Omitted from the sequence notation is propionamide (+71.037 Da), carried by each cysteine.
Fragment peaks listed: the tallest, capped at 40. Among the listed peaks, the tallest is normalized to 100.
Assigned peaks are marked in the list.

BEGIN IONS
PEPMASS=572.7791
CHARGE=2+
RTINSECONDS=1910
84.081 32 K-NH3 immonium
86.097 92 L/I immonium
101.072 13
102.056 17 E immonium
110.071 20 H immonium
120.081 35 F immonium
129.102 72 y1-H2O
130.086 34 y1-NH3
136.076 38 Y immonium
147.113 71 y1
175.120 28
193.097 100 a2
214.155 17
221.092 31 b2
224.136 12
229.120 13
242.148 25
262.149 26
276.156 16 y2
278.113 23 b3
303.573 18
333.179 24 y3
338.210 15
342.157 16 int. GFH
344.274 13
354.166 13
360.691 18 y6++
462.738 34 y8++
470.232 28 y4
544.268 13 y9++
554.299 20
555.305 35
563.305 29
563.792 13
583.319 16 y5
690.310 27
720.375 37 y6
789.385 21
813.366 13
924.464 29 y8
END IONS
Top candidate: GYGFHLHGEK
Confidence: 0.99
Other contenders: n/a
Intensity explained: 69%
Bonds covered: 9 of 9
Neutral mass: 1143.544 Da
Residues the ladder does not order: none

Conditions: Sample from Bos taurus. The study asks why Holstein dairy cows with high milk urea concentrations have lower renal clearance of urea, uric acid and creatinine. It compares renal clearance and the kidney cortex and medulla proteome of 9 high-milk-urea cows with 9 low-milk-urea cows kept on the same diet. The sample: strain: German Holstein; material: kidney cortex and medulla; medium: total mixed ration, 15% crude protein. Proteins were digested with trypsin. Analysis was carried out on Q Exactive HF.